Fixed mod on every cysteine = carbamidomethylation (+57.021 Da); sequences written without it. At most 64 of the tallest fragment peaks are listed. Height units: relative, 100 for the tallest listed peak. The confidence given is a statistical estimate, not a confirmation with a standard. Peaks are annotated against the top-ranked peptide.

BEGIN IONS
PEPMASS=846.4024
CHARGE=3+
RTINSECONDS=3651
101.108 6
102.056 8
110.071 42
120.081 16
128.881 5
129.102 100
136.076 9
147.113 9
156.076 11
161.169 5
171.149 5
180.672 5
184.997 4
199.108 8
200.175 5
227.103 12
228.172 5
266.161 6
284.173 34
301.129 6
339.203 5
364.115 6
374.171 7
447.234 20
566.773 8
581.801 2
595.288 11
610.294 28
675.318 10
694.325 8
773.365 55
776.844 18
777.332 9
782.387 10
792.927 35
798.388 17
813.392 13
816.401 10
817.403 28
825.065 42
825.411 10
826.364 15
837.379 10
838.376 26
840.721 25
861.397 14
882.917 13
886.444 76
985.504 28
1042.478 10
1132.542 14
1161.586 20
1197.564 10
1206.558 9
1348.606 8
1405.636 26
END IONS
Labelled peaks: 147.113 -> y1 +K; 284.173 -> y2 +H; 447.234 -> y3 +Y; 610.294 -> y4 +Y; 773.365 -> y5 +Y; 886.444 -> y6 +L; 985.504 -> y7 +V; 1132.542 -> y8 +M(ox); 566.773 -> y8^2+; 1348.606 -> y10 +SE; 861.397 -> y13^2+ +PEF; 228.172 -> b2 +KV; 816.401 -> b7; 595.288 -> b10^2+ +PEF; 1405.636 -> b12 +SE; 776.844 -> b13^2+ +M(ox); 826.364 -> b14^2+ +V; 882.917 -> b15^2+ +L; 129.102 -> y1-H2O; 266.161 -> y2-H2O; 339.203 -> b3-H2O; 798.388 -> b7-H2O; 694.325 -> b12-H2O^2+; 101.108 -> a1; 200.175 -> a2; 825.065 -> p-CH4SO^3+; 840.721 -> p-NH3^3+; 199.108 -> int(PE-CO); 227.103 -> int(PE); 301.129 -> int(YH); 364.115 -> int(SEM(ox)); 374.171 -> int(PEF); 102.056 -> immonium E; 110.071 -> immonium H; 120.081 -> immonium F; 136.076 -> immonium Y
Interpretation: KVETDKDPEFSEM(ox)VLYYYHK
Confidence: firm, 99%
Modified residues: oxidation on M13
Calculated mass: 2536.1832 Da
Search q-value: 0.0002

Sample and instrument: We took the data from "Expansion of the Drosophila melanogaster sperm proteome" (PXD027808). The sample was taken from Drosophila melanogaster. Cleaved with trypsin. Run on Q Exactive.